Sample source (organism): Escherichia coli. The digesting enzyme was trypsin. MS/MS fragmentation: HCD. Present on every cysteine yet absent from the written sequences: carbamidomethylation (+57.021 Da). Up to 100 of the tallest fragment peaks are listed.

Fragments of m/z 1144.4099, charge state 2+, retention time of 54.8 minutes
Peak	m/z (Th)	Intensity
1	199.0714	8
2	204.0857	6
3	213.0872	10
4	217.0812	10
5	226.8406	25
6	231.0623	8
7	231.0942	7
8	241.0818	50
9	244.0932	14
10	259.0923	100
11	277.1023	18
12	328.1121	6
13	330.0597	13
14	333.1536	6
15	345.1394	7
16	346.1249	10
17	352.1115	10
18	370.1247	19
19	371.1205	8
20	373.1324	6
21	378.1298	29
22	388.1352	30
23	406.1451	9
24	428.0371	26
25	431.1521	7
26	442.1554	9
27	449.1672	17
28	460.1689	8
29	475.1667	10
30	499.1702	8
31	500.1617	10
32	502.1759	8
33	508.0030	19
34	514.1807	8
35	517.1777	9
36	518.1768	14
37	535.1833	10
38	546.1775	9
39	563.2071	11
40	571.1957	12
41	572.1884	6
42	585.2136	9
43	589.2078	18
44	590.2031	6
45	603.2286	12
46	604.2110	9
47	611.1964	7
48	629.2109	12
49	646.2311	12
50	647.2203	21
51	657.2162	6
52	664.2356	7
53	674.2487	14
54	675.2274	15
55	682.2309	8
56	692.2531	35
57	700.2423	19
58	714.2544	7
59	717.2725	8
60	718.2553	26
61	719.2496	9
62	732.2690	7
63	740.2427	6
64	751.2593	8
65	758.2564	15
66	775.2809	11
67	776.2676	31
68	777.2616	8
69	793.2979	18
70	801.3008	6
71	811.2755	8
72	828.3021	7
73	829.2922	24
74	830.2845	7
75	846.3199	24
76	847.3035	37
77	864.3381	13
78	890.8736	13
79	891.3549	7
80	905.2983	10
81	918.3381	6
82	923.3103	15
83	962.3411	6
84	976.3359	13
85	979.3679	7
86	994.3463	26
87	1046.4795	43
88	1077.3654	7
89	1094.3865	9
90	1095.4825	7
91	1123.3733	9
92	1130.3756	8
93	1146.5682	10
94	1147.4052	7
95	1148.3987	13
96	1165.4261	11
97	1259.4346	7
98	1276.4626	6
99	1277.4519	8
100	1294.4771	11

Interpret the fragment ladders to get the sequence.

The precursor m/z of 1144.4099 at charge 2+ translates to a neutral mass of 2286.805 Da.

From the C-terminus, the y series, with water plus one proton (19.018) as its origin:
y2 277.1023: +258.0845 = a mass that would fit E + E
y3 406.1451: +129.0428 = E
y4 535.1833: +129.0382 = E
y5 664.2356: +129.0523 = E
y6 751.2593: +87.0237 = S
y8 923.3103: +172.0510 = tentatively D + G, order unknown
y9 994.3463: +71.0360 = A
y10 1123.3733: +129.0270 = E
MH+ exceeds the last y ion by 1164.44, corresponding to a gap that this step does not resolve

b ladder, starting at 1.007 for a proton, read from the N-terminus:
b2 231.0623: +230.0550 = a mass that would fit D + D
b3 378.1298: +147.0675 = F
b4 449.1672: +71.0374 = A
b5 563.2071: +114.0399 = N
b6 692.2531: +129.0460 = E
b7 793.2979: +101.0448 = T
b8 864.3381: +71.0402 = A
b9 979.3679: +115.0298 = D
b10 1094.3865: +115.0186 = D
b11 1165.4261: +71.0396 = A
b12 1294.4771: +129.0510 = E

What the steps support is [230.0550 Da]FANETADDAEA[172.0510 Da]SEEE[258.0845 Da]; they leave the rest open.

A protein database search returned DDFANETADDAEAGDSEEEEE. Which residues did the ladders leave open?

DD weighs 230.054, for the gap of 230.0550.
GD weighs 172.048, for the gap of 172.0510.
EE weighs 258.085, for the gap of 258.0845.
Whole peptide: calculated 2286.804 Da, measured 2286.805.

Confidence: 0.99
Peak identities: SE-H2O internal (199.0714), SE internal (217.0812), b2 (231.0623), NE internal (244.0932), y2-H2O (259.0923), y2 (277.1023), SEE-H2O internal (328.1121), FAN internal (333.1536), NET internal (345.1394), SEE internal (346.1249), ADDA internal (373.1324), b3 (378.1298), y3-H2O (388.1352), y3 (406.1451), b4-H2O (431.1521), b4 (449.1672), SEEE internal (475.1667), y4-H2O (517.1777), y4 (535.1833), b5-NH3 (546.1775), b5 (563.2071), y5-H2O (646.2311), y5 (664.2356), b6-H2O (674.2487), b6-NH3 (675.2274), b6 (692.2531), y6 (751.2593), b7-H2O (775.2809), b7-NH3 (776.2676), b7 (793.2979), b8-H2O (846.3199), b8-NH3 (847.3035), b8 (864.3381), y8-H2O (905.2983), y8 (923.3103), b9-NH3 (962.3411), y9-H2O (976.3359), b9 (979.3679), y9 (994.3463), b10-NH3 (1077.3654), b10 (1094.3865), y10 (1123.3733), b11-H2O (1147.4052), b11-NH3 (1148.3987), b11 (1165.4261), b12-H2O (1276.4626), b12-NH3 (1277.4519), b12 (1294.4771)